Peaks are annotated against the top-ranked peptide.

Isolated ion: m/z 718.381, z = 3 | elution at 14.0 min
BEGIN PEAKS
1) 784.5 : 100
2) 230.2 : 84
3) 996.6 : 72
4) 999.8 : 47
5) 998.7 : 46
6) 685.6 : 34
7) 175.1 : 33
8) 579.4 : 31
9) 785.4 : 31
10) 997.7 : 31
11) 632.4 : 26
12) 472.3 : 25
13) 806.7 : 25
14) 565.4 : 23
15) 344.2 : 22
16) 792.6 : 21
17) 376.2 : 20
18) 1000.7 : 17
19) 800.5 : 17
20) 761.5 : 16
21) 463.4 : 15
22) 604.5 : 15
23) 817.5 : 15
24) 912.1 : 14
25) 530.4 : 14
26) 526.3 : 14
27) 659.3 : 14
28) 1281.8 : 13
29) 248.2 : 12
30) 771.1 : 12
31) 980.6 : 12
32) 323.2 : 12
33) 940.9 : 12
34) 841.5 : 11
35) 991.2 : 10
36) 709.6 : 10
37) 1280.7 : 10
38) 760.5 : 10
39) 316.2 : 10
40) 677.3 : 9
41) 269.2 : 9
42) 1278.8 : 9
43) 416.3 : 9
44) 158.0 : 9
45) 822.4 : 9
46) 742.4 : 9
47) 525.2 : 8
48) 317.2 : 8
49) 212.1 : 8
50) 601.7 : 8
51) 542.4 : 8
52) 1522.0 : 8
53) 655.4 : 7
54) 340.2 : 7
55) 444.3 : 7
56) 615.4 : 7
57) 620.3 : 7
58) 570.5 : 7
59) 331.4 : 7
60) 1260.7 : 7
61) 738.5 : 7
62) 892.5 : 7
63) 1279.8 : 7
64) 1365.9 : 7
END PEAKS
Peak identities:
175.1: y1
331.4: y3
542.4: y5
784.5: y9
996.6: y11
677.3: y12++
1522.0: y14
761.5: y14++
841.5: y15++
344.2: b1
472.3: b2
632.4: b3
800.5: b5
579.4: b6++
685.6: b8++
742.4: b10++
771.1: b11++
806.7: b12++
912.1: b14++
940.9: b15++
525.2: y5-NH3
615.4: b3-NH3
316.2: a1
444.3: a2
604.5: a3 or y16+++
785.4: y9 isotope
997.7: y11 isotope
Proposed peptide: (tmt)-NQC(cam)PAK(tmt)PDGGGAPNGVR, very high, 99%
Modified residues: a TMT 6/10/11-plex tag on the N-terminus, carbamidomethylation on C3 and a TMT 6/10/11-plex tag on K6
Bond coverage: 12 of 16
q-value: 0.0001
Protein match: Sphingosine-1-phosphate phosphatase 1 (SGPP1, Q9BX95)
Organism: Homo sapiens
Precursor neutral mass: 2152.121 Da
Stretches of unproven order: P4-A5, P7-D8, P13-N14

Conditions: The material is from Homo sapiens. The digestion used trypsin. Tandem mass spectra were obtained on Orbitrap Fusion by means of HCD fragmentation. Fragment masses are of low resolution, good to about 0.5 m/z.